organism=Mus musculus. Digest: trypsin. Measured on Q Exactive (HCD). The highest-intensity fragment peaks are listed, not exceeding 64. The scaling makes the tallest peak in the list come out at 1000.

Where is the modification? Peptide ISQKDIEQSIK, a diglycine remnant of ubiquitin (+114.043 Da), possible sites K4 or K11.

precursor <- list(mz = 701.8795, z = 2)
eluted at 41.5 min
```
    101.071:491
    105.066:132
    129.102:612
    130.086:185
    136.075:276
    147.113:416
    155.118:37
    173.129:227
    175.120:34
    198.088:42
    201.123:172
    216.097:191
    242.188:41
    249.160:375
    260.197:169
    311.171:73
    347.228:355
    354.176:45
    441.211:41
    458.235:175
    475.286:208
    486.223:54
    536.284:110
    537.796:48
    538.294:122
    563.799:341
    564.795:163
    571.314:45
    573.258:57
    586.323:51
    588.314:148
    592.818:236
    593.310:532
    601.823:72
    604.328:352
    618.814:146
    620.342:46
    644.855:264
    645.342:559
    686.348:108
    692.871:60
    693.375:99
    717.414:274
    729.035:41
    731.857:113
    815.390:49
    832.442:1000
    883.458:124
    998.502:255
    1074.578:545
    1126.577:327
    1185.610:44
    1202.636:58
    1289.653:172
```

The peptide is ISQK[GG]DIEQSIK; the site is K4. The assignment to K4 agrees with y1 at 147.113, y3 at 347.228 and y7 at 832.442, while the assignment to K11 does not.

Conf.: almost certain
Peak annotations:
832.442 y7
129.102 y1-H2O
645.342 y10²⁺
1074.578 y8
593.310 y9-NH3²⁺
101.071 imm. Q
147.113 y1
347.228 y3
604.328 y5
717.414 y6
592.818 y9-H2O²⁺
173.129 a2
475.286 y4
216.097 internal-SQ
130.086 y1-NH3
458.235 internal-SQK[GG]
201.123 b2
1289.653 y10
260.197 y2
686.348 b5
693.375 prec-NH3²⁺
311.171 b3-H2O
601.823 y9²⁺
692.871 prec-H2O²⁺
1202.636 y9
573.258 internal-SQK[GG]D
486.223 internal-DIEQ
586.323 y5-H2O
537.796 y8²⁺
571.314 b4
1185.610 y9-NH3
198.088 internal-SQ-H2O
242.188 y2-H2O